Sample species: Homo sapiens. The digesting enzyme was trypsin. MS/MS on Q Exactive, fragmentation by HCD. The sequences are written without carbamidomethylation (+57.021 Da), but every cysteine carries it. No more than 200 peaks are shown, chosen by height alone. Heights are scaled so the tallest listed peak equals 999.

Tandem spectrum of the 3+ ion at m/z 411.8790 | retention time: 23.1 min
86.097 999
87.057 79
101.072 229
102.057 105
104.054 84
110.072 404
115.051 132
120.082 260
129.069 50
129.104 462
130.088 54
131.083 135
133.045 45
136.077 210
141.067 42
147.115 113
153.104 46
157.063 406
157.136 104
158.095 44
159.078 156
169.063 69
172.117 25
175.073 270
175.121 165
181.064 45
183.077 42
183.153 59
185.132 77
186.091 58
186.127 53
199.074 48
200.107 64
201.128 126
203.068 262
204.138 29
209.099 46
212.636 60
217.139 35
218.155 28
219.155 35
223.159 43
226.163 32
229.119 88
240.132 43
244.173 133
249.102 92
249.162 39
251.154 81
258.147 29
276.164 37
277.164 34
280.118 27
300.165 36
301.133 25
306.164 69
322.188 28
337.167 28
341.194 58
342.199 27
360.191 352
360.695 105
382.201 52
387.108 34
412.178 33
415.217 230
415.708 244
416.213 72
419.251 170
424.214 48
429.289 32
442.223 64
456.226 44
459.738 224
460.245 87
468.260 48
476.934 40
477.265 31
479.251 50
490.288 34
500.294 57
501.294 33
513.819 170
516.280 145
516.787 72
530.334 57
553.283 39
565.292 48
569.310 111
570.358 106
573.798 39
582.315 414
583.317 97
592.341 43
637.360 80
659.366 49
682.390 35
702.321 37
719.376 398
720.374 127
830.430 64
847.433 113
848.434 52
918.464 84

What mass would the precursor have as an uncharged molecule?
1232.615 Da, from (m/z − 1.00728) × 3.

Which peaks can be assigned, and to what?
175.121,y1 +R
306.164,y2 +M
419.251,y3 +L
582.315,y4 +Y
719.376,y5 +H
360.191,y5++
847.433,y6 +Q
918.464,y7 +A
459.738,y7++
516.280,y8++ +L
573.798,y9++ +D
203.068,b2 +SD
158.095,y1-NH3
565.292,y4-NH3
415.708,y6-NH3++
456.226,b8-NH3++
175.073,a2
157.136,internal LA-CO
185.132,internal LA
200.107,internal AQ
229.119,internal DL
301.133,internal HY
337.167,internal AQH
86.097,immonium L/I
101.072,immonium Q
104.054,immonium M
110.072,immonium H
136.077,immonium Y
360.695,y5++ iso1
416.213,y6-NH3++ iso1
583.317,y4 iso1
720.374,y5 iso1
848.434,y6 iso1

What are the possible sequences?
SDLAQHYLMR, probability 0.99

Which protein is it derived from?
T-complex protein 1 subunit gamma (CCT3, P49368), residues 297 to 306.

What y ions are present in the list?
y1, y2, y3, y4, y5, y6, y7, y8 and y9.